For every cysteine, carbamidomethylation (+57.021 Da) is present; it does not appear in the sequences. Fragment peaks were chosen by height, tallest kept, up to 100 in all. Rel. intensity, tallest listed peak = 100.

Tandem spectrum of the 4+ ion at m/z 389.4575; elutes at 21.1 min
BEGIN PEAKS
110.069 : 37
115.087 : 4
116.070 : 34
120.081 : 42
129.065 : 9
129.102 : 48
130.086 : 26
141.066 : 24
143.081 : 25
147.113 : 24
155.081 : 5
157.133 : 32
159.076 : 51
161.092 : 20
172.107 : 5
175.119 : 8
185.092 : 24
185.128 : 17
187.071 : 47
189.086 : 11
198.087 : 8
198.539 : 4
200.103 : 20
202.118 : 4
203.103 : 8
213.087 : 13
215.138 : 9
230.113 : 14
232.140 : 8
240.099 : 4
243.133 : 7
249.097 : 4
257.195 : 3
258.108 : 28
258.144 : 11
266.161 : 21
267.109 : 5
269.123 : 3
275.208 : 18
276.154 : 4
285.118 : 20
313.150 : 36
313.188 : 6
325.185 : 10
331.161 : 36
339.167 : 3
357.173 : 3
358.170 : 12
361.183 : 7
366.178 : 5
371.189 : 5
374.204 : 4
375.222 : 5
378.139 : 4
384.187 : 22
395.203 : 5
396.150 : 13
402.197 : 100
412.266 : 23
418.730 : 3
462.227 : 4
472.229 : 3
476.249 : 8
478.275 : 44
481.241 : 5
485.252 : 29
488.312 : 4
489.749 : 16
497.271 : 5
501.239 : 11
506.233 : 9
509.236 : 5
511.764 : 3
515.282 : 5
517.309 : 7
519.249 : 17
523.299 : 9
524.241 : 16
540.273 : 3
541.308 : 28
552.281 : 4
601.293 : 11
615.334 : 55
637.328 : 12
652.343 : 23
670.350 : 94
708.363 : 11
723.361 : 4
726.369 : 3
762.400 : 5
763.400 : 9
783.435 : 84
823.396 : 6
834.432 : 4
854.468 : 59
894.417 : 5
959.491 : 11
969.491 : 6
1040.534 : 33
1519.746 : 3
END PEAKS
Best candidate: TTQALADALEEHKK
Certainty: firm
Mods: none
Precursor error: -2.6 ppm
Cleavages seen: 12 of 13
Taxon: Sordaria macrospora
Residues whose order the peaks leave open: none
Annotation: 110.069 = imm. H, 129.102 = y1-H2O, 130.086 = y1-NH3, 147.113 = y1, 157.133 = internal AL-CO, 159.076 = internal AD-CO, 172.107 = internal QA-CO, 185.092 = b2-H2O, 185.128 = internal AL, 187.071 = internal AD, 200.103 = internal QA, 202.118 = internal TQ-CO, 203.103 = b2, 215.138 = internal LE-CO, 230.113 = internal TQ, 243.133 = internal LE, 249.097 = internal EH-H2O, 257.195 = y2-H2O, 258.108 = internal ADA, 266.161 = internal HK, 267.109 = internal EH, 275.208 = y2, 313.150 = b3-H2O, 313.188 = internal QAL, 331.161 = b3, 374.204 = a4, 378.139 = internal EEH-H2O, 384.187 = b4-H2O, 395.203 = internal EHK, 396.150 = internal EEH, 402.197 = b4, 412.266 = y3, 418.730 = y7-H2O 2+, 476.249 = y8-H2O 2+, 485.252 = y8 2+, 497.271 = b5-H2O, 509.236 = internal LEEH, 511.764 = y9-H2O 2+, 515.282 = b5, 523.299 = y4-H2O, 541.308 = y4, 652.343 = y5-H2O, 670.350 = y5, 783.435 = y6, 854.468 = y7, 969.491 = y8, 1040.534 = y9

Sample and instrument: Origin (species): Sordaria macrospora. Experimental condition: strain: R19027 (wild type); genotype: wild type; genome: PRJNA391581; material: mycelium; time: 7 days; medium: BMM liquid medium; method: trypsin digestion, pH 8. Digestion protease: trypsin.